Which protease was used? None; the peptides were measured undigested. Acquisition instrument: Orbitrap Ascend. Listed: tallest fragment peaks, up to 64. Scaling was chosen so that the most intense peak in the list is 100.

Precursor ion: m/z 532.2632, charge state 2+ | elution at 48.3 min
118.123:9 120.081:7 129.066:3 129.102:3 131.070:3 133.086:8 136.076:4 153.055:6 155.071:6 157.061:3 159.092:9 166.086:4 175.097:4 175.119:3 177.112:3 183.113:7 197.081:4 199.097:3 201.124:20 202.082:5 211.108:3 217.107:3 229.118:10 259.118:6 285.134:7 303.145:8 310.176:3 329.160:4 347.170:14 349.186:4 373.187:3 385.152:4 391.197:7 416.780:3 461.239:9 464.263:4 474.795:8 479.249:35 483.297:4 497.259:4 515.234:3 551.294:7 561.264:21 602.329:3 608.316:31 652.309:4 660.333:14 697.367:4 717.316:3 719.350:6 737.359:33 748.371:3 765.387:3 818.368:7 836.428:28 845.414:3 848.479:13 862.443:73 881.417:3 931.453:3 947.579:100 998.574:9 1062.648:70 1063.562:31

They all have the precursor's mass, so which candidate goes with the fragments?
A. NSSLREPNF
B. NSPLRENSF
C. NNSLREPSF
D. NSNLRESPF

(B)
How many b and y ions match? 3 for A, 7 for B, 1 for C and 3 for D.

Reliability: 0.99
Matched peaks: 120.081 Imm-F, 166.086 y1, 202.082 b2, 349.186 b6(2+), 551.294 b5-NH3, 652.309 y5, 697.367 b6, 748.371 y6-NH3, 765.387 y6, 845.414 y7-NH3, 862.443 y7, 881.417 b8-NH3